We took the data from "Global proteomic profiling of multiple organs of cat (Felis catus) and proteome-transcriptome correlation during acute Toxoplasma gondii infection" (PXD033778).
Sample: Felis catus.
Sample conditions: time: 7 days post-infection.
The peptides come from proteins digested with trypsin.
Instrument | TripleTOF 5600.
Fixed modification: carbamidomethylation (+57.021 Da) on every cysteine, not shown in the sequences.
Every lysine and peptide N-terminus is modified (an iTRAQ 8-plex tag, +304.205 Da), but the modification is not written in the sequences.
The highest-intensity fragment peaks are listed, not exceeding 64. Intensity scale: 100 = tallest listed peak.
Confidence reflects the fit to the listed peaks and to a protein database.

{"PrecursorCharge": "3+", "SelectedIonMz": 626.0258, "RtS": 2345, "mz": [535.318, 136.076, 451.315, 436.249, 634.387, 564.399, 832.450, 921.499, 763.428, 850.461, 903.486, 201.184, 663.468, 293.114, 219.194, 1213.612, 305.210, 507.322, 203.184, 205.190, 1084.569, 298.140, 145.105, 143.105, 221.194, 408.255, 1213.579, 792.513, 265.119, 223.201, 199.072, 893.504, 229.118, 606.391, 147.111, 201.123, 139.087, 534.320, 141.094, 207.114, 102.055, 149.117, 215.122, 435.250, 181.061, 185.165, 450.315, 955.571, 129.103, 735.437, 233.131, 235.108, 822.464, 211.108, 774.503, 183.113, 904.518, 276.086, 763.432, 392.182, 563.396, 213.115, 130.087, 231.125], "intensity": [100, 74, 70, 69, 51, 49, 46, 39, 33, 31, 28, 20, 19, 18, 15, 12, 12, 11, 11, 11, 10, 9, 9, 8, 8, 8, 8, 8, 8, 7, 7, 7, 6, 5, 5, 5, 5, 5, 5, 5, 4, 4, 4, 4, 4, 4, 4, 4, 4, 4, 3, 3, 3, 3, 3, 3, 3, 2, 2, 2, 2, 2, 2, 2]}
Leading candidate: MVVESAYEVIK (almost certain)
Modifications: only the fixed ones; Elemental formula: C71[13C]14H142N18[15N]2O24S; Matched intensity: 77%; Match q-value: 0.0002; Source protein: L-lactate dehydrogenase (LDHB, A0ABI7YQD8); Residues: 251-261; Organism: Felis catus; Precursor neutral mass: 1875.056 Da; Residues the ladder does not order: none
Peak assignments: 102.06 [imm. E] | 136.08 [imm. Y] | 201.12 [VE-CO internal] | 207.11 [AY-CO internal] | 211.11 [VE-H2O internal] | 229.12 [VE internal] | 235.11 [AY internal] | 265.12 [YE-CO internal] | 293.11 [YE internal] | 305.21 [tag ion] | 392.18 [YEV internal] | 408.26 [a1] | 436.25 [b1] | 451.32 [y1] | 507.32 [a2] | 535.32 [b2] | 564.40 [y2] | 606.39 [a3] | 634.39 [b3] | 663.47 [y3] | 735.44 [a4] | 763.43 [b4] | 774.50 [y4-H2O] | 792.51 [y4] | 822.46 [a5] | 832.45 [b5-H2O] | 850.46 [b5] | 893.50 [a6] | 903.49 [b6-H2O] | 921.50 [b6] | 955.57 [y5] | 1084.57 [b7] | 1213.61 [b8]